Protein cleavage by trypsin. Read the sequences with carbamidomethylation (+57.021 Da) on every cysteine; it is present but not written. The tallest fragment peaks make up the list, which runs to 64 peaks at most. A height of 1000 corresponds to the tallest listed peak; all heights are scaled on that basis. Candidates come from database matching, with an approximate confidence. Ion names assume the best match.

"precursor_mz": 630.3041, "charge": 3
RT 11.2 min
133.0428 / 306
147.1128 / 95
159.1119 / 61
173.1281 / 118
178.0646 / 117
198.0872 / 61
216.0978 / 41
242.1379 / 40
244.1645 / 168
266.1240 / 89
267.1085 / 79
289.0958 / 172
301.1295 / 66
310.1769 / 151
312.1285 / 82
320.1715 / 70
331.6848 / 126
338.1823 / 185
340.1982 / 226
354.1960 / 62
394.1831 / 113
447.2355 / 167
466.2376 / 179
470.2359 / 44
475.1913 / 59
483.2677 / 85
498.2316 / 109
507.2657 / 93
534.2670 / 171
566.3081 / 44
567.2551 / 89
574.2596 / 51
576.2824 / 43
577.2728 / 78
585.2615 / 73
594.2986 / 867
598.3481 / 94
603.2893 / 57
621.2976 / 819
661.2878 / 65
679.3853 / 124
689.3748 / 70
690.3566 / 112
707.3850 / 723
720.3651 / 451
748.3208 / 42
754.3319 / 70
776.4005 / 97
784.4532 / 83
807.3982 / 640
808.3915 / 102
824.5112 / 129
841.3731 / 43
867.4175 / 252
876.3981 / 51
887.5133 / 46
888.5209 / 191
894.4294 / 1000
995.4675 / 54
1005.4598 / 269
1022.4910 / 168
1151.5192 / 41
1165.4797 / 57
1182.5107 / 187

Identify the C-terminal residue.
Lysine, symbol K.

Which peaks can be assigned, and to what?
147.1128: y1 +K | 310.1769: y2 +Y | 447.2355: y3 +H | 534.2670: y4 +S | 621.2976: y5 +S | 720.3651: y6 +V | 807.3982: y7 +S | 894.4294: y8 +S | 1022.4910: y9 +Q | 1182.5107: y10 +C | 338.1823: b3 +SLH | 466.2376: b4 +Q | 594.2986: b5 +Q | 707.3850: b6 +I | 354.1960: b6 2+ | 867.4175: b7 +C | 995.4675: b8 +Q | 498.2316: b8 2+ | 585.2615: b10 2+ +SS | 603.2893: y5-H2O | 1005.4598: y9-NH3 | 1165.4797: y10-NH3 | 320.1715: b3-H2O | 576.2824: b5-H2O | 577.2728: b5-NH3 | 689.3748: b6-H2O | 690.3566: b6-NH3 | 1151.5192: b10-H2O | 173.1281: a2 | 566.3081: a5 | 679.3853: a6 | 198.0872: QS-H2O internal | 216.0978: QS internal | 266.1240: HQ internal | 289.0958: CQ internal | 301.1295: HY internal | 312.1285: SSH internal | 394.1831: HQQ internal | 475.1913: SSHY internal | 507.2657: LHQQ internal | 133.0428: imm C(cam)

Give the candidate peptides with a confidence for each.
SLHQQICQSSVSSHYK - 0.99

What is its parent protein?
ELYS-like domain-containing protein (SMACR_05933, A0A8S8ZI43), residues 66 to 81.

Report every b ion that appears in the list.
b3, b4, b5, b6, b7, b8 and b10.